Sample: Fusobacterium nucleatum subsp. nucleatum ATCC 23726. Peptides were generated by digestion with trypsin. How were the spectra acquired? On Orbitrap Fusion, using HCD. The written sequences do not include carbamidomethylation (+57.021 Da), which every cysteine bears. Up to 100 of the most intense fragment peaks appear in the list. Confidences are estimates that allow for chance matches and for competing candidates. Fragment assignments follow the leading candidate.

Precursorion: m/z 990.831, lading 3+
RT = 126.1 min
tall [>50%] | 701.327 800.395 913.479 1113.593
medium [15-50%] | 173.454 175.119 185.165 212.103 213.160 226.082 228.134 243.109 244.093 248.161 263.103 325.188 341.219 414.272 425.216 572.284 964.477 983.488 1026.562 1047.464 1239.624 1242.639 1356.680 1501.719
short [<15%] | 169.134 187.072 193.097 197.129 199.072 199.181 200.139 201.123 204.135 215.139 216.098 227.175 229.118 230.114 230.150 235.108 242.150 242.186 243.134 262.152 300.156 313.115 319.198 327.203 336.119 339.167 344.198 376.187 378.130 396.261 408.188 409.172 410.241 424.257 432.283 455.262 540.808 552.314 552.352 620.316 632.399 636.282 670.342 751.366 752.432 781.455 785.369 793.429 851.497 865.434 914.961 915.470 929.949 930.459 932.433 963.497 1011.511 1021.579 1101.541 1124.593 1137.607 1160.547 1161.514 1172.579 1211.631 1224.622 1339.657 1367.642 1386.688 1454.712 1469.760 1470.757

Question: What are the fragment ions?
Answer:
y1 175.119
y2 262.152
y3 425.216
y4 572.284
y5 701.327
y6 800.395
y7 913.479
y8 1026.562
y9 1113.593
y10 1242.639
y11 1356.680
y12 1469.760
b2 213.160
b3 341.219
b4 455.262
b5 552.314
b7 781.455
b9 1011.511
b10 1124.593
b11 1239.624
b11++ 620.316
b12 1386.688
b13 1501.719
b13++ 751.366
y3-NH3 408.188
y10-H2O 1224.622
y11-NH3 1339.657
a2 185.165
a11 1211.631
internal LI-CO 199.181
internal LN-CO 200.139
internal SL 201.123
internal NP 212.103
internal NE-CO 216.098
internal NE-H2O 226.082
internal LI 227.175
internal LN 228.134
internal DL 229.118
internal TK 230.150
internal DF-CO 235.108
internal LQ 242.150
internal QN 243.109
internal NE 244.093
internal DF 263.103
internal PTK 327.203
internal LDF 376.187
internal DFD 378.130
internal PTKDDL 670.342
y12 13C 1470.757

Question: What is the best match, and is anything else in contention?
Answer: {"VLQNPTKDDLDFDLNESLIVEFYSR": "very strong, 99%"}